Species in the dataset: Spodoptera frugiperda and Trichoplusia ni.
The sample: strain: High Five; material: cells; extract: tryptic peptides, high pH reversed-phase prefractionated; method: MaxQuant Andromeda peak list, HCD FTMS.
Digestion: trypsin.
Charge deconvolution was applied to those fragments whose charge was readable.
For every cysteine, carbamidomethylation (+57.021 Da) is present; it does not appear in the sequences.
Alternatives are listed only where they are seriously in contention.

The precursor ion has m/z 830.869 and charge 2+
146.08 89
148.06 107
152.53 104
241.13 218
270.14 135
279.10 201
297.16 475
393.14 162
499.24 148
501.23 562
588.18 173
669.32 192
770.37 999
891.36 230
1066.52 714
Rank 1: KDAGEPATPAQMAGGME [0.90]
PTMs: none | Formula: C67H109N19O26S2 | Monoisotopic mass: 1659.7233 Da | Matched intensity: 87% | Bonds covered: 7 of 16 | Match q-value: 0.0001 | Residues whose order the peaks leave open: K1-E5, P6-A7, P9-Q11, M12-A13
Fragment assignments:
- 148.06: y1+
- 270.14: int PAT
- 279.10: y2+
- 297.16: b3-H2O+
- 393.14: y4+
- 499.24: int PAQMA
- 501.23: b5+
- 669.32: b7+
- 770.37: b8+
- 891.36: y9+
- 1066.52: b11+